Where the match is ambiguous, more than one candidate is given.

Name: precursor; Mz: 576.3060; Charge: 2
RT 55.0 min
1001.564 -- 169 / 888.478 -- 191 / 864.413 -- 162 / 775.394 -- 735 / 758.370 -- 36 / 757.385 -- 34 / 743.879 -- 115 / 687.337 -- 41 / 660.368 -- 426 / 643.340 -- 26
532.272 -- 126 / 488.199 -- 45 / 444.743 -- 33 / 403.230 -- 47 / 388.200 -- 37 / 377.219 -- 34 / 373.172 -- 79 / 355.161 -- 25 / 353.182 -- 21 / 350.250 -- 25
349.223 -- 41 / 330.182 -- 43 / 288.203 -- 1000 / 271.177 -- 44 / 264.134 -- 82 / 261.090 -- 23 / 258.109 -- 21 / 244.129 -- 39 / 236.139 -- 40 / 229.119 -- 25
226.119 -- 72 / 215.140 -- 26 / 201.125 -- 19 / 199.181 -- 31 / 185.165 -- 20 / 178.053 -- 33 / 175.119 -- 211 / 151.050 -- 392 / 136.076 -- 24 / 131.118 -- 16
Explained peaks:
- imm Y, 136.076
- y1, 175.119
- DL-CO internal, 201.125
- DL internal, 229.119
- y2-NH3, 271.177
- y2, 288.203
- KED-H2O internal, 355.161
- KED internal, 373.172
- a3, 377.219
- y3, 403.230
- y4, 532.272
- y5-NH3, 643.340
- y5, 660.368
- b7, 864.413
Proposed sequence: YLQSKEDLR
Assignment confidence: confident
Modifications: none; Calculated monoisotopic mass: 1150.5982 Da; Explained intensity: 49%; Source protein: Nesprin-2 (Syne2, Q6ZWQ0); Protein's organism: Mus musculus

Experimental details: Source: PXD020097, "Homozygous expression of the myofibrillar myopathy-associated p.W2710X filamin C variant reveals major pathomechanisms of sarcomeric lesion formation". The sample comes from Mus musculus. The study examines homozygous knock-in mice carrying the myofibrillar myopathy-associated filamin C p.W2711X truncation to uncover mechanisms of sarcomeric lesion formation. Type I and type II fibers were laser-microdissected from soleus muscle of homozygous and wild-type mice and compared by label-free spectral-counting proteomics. Recorded for this sample: material: soleus muscle fiber sarcoplasm, laser-microdissected; extract: tryptic digest. For digestion, trypsin was used. For these measurements the instrument was Q Exactive.